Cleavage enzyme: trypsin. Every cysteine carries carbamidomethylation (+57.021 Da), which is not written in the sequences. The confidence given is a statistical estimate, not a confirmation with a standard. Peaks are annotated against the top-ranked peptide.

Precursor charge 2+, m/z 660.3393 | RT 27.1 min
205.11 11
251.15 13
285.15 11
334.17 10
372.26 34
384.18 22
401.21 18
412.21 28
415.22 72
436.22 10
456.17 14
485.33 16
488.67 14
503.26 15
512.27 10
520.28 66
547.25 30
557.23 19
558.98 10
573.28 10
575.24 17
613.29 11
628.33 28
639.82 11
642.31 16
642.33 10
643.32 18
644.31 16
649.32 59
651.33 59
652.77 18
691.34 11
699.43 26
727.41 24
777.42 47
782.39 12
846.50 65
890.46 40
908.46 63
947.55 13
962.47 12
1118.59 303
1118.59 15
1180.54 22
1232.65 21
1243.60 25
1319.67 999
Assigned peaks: y4 = 520.28, y5 = 649.32, y6 = 777.42, y7 = 908.46, y9 = 1118.59, y10 = 1232.65, b4 = 412.21, b10 2+ = 573.28, y4-NH3 = 503.26, y7-H2O = 890.46, b7-H2O = 782.39, precursor-H2O 2+ = 651.33, precursor = 1319.67
Candidate peptides: {"SNPLMKEPFTR": "secure"}
Mods: none
Precursor mass error: -4.8 ppm
Intensity explained: 60%
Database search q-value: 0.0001